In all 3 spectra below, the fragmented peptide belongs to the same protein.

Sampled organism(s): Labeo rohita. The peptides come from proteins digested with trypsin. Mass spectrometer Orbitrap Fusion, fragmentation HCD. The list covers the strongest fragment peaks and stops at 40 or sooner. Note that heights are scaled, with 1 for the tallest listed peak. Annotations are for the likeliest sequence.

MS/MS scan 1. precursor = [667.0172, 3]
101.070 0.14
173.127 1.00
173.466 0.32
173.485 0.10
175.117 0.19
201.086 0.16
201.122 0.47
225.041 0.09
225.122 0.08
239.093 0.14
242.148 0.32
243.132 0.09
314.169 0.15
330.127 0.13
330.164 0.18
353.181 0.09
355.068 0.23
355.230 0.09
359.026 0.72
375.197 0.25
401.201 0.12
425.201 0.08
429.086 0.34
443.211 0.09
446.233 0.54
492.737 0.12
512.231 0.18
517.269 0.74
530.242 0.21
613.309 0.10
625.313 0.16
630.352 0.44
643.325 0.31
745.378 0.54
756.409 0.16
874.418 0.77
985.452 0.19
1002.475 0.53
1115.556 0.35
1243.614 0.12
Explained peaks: y1 +R at 175.117, y3 +AE at 375.197, y4 +A at 446.233, y5 +A at 517.269, y6 +L at 630.352, y7 +D at 745.378, y8 +E at 874.418, y9 +Q at 1002.475, y10 +L at 1115.556, y11 +Q at 1243.614, b2 +SL at 201.122, b3 +E at 330.164, b4 +A at 401.201, b5 +E at 530.242, b6 +L at 643.325, b7 +L at 756.409, y9-NH3 at 985.452, y9-H2O 2+ at 492.737, y11-H2O 2+ at 613.309, b5-H2O at 512.231, b6-H2O at 625.313, a2 at 173.127, int(EA) at 201.086, int(LE-H2O) at 225.122, int(LQ) at 242.148, int(LE) at 243.132, int(LEA) at 314.169, int(EAE) at 330.127, int(LLQ) at 355.230, int(LEAE) at 443.211, imm. Q at 101.070
Putative peptide: SLEAELLQLQEDLAAAER [confident]

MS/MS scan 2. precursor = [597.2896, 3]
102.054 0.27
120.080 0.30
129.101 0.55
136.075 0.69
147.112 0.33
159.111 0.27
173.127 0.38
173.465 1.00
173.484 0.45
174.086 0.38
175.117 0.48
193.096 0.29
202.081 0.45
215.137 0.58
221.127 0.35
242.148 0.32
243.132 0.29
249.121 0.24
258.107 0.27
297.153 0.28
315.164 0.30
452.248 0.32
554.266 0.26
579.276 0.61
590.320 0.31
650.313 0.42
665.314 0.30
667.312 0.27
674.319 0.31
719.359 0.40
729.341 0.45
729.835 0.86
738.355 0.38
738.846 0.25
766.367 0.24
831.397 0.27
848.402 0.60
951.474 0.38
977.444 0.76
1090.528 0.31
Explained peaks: y1 +R at 175.117, y5 at 590.320, y6 +E at 719.359, y7 +E at 848.402, y8 +E at 977.444, y9 +L at 1090.528, y11 2+ +EQ at 674.319, b2 +NS at 202.081, b3 +L at 315.164, y11-H2O 2+ at 665.314, y12-H2O 2+ at 729.341, y12-NH3 2+ at 729.835, b3-H2O at 297.153, a2 at 174.086, int(LE-CO) at 215.137, int(LQ) at 242.148, int(LE) at 243.132, int(QE) at 258.107, imm. E at 102.054
Putative peptide: NSLQEQLEEESEAKR [confident]

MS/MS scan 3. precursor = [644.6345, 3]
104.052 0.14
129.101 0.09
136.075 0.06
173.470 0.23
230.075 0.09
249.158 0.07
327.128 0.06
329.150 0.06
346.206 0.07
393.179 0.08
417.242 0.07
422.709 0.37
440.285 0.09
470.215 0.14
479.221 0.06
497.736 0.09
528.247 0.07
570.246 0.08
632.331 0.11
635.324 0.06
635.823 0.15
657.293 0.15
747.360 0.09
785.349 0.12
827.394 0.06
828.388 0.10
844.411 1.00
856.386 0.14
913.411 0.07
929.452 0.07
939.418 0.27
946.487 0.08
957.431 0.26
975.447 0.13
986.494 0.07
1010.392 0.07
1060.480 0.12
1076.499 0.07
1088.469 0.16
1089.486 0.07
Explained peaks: y3 +AQK at 346.206, y4 +A at 417.242, y6 +NT at 632.331, y7 +D at 747.360, y8 +P at 844.411, y8 2+ at 422.709, y9 +M at 975.447, y10 +T at 1076.499, b4 at 528.247, b5 +E at 657.293, b5 2+ at 329.150, b6 +Q at 785.349, b6 2+ at 393.179, b7 +A at 856.386, b8 +T at 957.431, b8 2+ at 479.221, b9 +M at 1088.469, y1-H2O at 129.101, y8-NH3 at 827.394, b8-H2O at 939.418, b8-H2O 2+ at 470.215, a7 at 828.388, a9 at 1060.480, int(DN) at 230.075, int(PDN) at 327.128, int(PDNTAA) at 570.246, imm. M at 104.052
Putative peptide: ERNQEQATMPDNTAAQK [confident]

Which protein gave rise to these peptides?
Myosin-11-like isoform X1 (ROHU_015601, A0A498NNZ3).